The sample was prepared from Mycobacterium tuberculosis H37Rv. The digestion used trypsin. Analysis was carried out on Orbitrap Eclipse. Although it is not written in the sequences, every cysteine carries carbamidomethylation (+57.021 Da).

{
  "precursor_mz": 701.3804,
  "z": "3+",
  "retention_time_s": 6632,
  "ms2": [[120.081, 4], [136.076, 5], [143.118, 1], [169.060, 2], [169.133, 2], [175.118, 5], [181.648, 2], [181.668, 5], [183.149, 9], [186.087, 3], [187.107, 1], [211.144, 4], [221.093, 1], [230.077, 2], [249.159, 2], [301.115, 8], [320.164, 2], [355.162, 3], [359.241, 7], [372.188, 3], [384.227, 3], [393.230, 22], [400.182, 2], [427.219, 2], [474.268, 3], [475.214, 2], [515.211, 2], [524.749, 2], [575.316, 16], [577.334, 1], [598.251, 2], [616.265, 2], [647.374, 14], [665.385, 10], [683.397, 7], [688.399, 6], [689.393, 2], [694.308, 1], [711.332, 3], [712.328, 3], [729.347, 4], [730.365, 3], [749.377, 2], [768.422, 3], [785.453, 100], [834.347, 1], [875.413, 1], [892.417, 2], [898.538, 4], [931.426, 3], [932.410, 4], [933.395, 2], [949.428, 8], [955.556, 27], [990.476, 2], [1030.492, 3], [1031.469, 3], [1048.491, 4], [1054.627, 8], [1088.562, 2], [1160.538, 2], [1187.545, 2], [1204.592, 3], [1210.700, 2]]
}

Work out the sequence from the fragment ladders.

Precursor m/z 701.3804, charge 3+, neutral mass 2101.119 Da.

Reading the y ions from the C-terminus, with water plus a proton (19.018) as the start:
y1 175.118: +156.100 = R
y3 359.241: +184.123 = tentatively A + L/I, order unknown
y4 474.268: +115.027 = D
y5 575.316: +101.048 = T
y6 688.399: +113.083 = L/I
y7 785.453: +97.054 = P
y8 898.538: +113.085 = L/I
y9 955.556: +57.018 = G
y10 1054.627: +99.071 = V
End of the y ladder to MH+: 1047.50 = a gap of unknown composition

b series, N-terminal end first, starting from the mass of a proton (1.007):
b2 186.087: +185.080 = tentatively A + N, or G + Q, order unknown
b3 301.115: +115.028 = D
b4 400.182: +99.067 = V
b5 515.211: +115.029 = D
b7 729.347: +214.136 = tentatively L/I + T, order unknown
b9 949.428: +220.081 = tentatively G + Y, order unknown
b10 1048.491: +99.063 = V
b(n) 1204.592: +156.101 = tentatively R, or G + V, order unknown

These steps get as far as [185.080]DVD[214.136][220.081]VVGLPLTD[184.123]R, leaving the gaps open. Read L as L or I.

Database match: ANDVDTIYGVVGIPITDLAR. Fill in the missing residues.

The gap of 185.080 is AN, calculated 185.080.
The gap of 214.136 is TI, calculated 214.132.
The gap of 220.081 is YG, calculated 220.085.
The gap of 184.123 is LA, calculated 184.121.
Calculated mass 2101.106 Da; observed 2101.119 Da.

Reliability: probable
Annotated peaks: 175.118 is y1; 359.241 is y3; 474.268 is y4; 575.316 is y5; 688.399 is y6; 785.453 is y7; 393.230 is y7^2; 898.538 is y8; 955.556 is y9; 1054.627 is y10; 186.087 is b2; 301.115 is b3; 400.182 is b4; 515.211 is b5; 729.347 is b7; 949.428 is b9; 1048.491 is b10; 1204.592 is b12; 768.422 is y7-17; 384.227 is y7-18^2; 169.060 is b2-17; 598.251 is b6-18; 711.332 is b7-18; 931.426 is b9-18; 932.410 is b9-17; 1030.492 is b10-18; 1031.469 is b10-17; 372.188 is a4; 183.149 is internal-IP-28; 211.144 is internal-IP; 221.093 is internal-YG; 230.077 is internal-ND; 320.164 is internal-YGV; 427.219 is internal-PITD; 136.076 is imm Y